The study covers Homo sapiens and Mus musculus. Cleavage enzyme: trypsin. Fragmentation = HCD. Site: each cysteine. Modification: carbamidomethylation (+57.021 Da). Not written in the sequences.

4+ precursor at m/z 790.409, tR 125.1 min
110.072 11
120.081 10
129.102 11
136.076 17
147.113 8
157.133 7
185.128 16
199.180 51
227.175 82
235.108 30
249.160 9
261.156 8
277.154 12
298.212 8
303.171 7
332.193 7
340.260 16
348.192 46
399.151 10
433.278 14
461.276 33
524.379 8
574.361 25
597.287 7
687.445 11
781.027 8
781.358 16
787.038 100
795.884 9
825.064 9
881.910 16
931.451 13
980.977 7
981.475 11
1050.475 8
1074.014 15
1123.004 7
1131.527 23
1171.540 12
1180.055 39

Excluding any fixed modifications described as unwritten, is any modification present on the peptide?
No modifications to list.

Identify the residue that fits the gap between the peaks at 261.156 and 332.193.
With a residue mass of 71.037, alanine (A) matches the gap of 71.037.

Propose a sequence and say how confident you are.
LLIYAILPDGEVVGDSARYEIEHCLANK
Confidence: secure, 99%
Next best: none

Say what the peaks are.
Imm-H = 110.072 | y1-H2O = 129.102 | Imm-Y = 136.076 | y1 = 147.113 | internal AI-CO = 157.133 | internal AI = 185.128 | a2 = 199.180 | b2 = 227.175 | internal YA = 235.108 | internal IY-CO = 249.160 | y2 = 261.156 | internal IY = 277.154 | internal AIL = 298.212 | y3 = 332.193 | b3 = 340.260 | internal IYA = 348.192 | internal PDGE = 399.151 | internal LIYA = 461.276 | b5 = 574.361 | internal PDGEVV = 597.287 | b6 = 687.445 | y21³⁺ = 787.038 | y13²⁺ = 795.884 | y15²⁺ = 881.910 | y16²⁺ = 931.451 | y17²⁺ = 980.977 | y17²⁺ 13C = 981.475 | y19²⁺ = 1074.014 | y20-NH3²⁺ = 1123.004 | y20²⁺ = 1131.527 | y21-NH3²⁺ = 1171.540 | y21²⁺ = 1180.055

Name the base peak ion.
The m/z 787.038 peak is y21³⁺, meaning the last 21 residues (PDGEVVGDSARYEIEHCLANK), charge 3+.